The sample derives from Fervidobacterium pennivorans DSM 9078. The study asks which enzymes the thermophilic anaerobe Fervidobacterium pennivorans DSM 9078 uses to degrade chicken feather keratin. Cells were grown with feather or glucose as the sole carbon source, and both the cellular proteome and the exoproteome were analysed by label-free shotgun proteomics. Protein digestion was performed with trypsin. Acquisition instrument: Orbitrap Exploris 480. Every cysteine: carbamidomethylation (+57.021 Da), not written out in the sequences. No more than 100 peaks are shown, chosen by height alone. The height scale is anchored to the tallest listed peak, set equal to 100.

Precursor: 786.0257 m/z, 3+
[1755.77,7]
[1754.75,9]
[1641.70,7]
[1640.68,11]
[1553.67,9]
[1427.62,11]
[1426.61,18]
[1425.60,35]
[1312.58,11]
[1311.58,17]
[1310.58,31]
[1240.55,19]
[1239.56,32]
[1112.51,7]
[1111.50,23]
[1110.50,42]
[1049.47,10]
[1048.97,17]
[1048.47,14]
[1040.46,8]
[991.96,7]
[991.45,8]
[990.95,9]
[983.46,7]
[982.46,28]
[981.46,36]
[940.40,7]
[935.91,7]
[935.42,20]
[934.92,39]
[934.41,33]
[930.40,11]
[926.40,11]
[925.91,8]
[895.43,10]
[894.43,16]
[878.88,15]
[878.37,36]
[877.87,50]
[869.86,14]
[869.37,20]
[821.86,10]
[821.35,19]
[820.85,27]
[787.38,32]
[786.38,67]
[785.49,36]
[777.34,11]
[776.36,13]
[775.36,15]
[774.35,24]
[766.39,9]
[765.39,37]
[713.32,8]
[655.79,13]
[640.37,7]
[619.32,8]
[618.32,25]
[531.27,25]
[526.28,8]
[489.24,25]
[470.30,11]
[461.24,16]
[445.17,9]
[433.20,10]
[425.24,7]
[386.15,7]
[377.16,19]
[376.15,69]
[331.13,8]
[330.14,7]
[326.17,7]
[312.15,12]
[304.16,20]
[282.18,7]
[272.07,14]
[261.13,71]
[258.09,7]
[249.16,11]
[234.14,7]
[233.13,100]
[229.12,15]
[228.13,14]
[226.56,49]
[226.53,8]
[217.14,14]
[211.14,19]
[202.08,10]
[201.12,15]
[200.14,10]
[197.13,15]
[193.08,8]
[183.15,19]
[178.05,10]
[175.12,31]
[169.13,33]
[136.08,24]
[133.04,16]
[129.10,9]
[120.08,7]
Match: M[+15.9949]LDIINSQDAEESEFGKEER 0.99
Modified residues: oxidation on M1; Theoretical neutral mass: 2355.0536 Da; Error: +0.7 ppm; Explained intensity: 68%; Backbone bonds with an ion: 17 of 19; Taxon: Fervidobacterium pennivorans; Observed mass: 2355.055 Da; Residues whose order the peaks leave open: M1-L2, G16-K17
Assignments: 120.08 is F immonium; 175.12 is y1; 197.13 is b2-64; 200.14 is IN-28 internal; 201.12 is LD-28 internal; 202.08 is NS internal; 228.13 is IN internal; 229.12 is LD internal; 233.13 is a2; 261.13 is b2; 304.16 is y2; 312.15 is b3-64; 330.14 is NSQ internal; 331.13 is SQD internal; 376.15 is b3; 377.16 is b3 iso1; 425.24 is b4-64; 433.20 is y3; 445.17 is NSQD internal; 461.24 is a4; 489.24 is b4; 618.32 is y5; 655.79 is y11^2; 713.32 is y12^2; 765.39 is y6; 766.39 is y6 iso1; 777.34 is y13^2; 820.85 is y14^2; 821.35 is y14^2 iso1; 821.86 is y14^2 iso2; 869.37 is y15-17^2; 869.86 is y15-17^2 iso1; 877.87 is y15^2; 878.37 is y15^2 iso1; 878.88 is y15^2 iso2; 894.43 is y7; 925.91 is y16-17^2; 934.41 is y16^2; 934.92 is y16^2 iso1; 935.42 is y16^2 iso2; 981.46 is y8; 982.46 is y8 iso1; 990.95 is y17^2; 991.45 is y17^2 iso1; 991.96 is y17^2 iso2; 1048.47 is y18^2; 1048.97 is y18^2 iso1; 1049.47 is y18^2 iso2; 1110.50 is y9; 1111.50 is y9 iso1; 1112.51 is y9 iso2; 1239.56 is y10; 1310.58 is y11; 1311.58 is y11 iso1; 1312.58 is y11 iso2; 1425.60 is y12; 1426.61 is y12 iso1; 1427.62 is y12 iso2; 1553.67 is y13; 1640.68 is y14; 1754.75 is y15; 1755.77 is y15 iso1